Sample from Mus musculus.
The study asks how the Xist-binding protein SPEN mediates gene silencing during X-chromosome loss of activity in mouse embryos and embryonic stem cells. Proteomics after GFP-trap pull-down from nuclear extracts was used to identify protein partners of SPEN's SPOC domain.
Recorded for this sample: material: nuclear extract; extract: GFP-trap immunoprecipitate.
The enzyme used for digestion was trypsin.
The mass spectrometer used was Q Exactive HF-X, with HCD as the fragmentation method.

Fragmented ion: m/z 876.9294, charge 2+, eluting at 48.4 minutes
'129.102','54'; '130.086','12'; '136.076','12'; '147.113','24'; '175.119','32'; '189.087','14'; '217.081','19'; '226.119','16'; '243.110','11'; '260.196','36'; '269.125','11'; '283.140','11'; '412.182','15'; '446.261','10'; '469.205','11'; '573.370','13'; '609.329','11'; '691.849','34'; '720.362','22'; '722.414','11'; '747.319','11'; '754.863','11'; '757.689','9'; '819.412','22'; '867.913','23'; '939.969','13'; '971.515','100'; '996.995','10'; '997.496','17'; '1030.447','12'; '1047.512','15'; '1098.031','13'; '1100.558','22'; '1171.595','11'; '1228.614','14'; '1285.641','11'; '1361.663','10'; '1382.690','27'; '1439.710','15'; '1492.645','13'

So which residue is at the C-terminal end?
That is arginine (R).

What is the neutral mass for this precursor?
Subtract 1.00728 from the m/z and multiply the result by 2: 1751.844 Da.

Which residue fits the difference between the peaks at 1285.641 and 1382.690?
The spacing comes out at 97.049. That corresponds to proline (P), residue mass 97.053.

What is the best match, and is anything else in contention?
GGGAAGPGGAEPGEDTALLR, probability 99%

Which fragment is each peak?
971.52: y9 | 691.85: y14^2 | 175.12: y1 | 1382.69: y14 | 720.36: y15^2 | 1100.56: y10 | 217.08: int. DT | 226.12: int. AGP | 1439.71: y15 | 412.18: int. PGGAE | 1228.61: y12 | 189.09: int. DT-CO | 573.37: y5 | 243.11: b4 | 1171.60: y11 | 269.13: int. GPGG | 283.14: int. AGPG | 1285.64: y13

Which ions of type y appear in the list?
y1, y5, y9, y10, y11, y12, y13, y14 and y15.

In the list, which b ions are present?
b4.

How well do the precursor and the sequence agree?
The calculated m/z comes out at 876.9292, for an error of +0.2 ppm.

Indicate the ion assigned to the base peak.
The ion observed at m/z 971.515 is y9. It represents the last 9 residues (PGEDTALLR), charge 1+.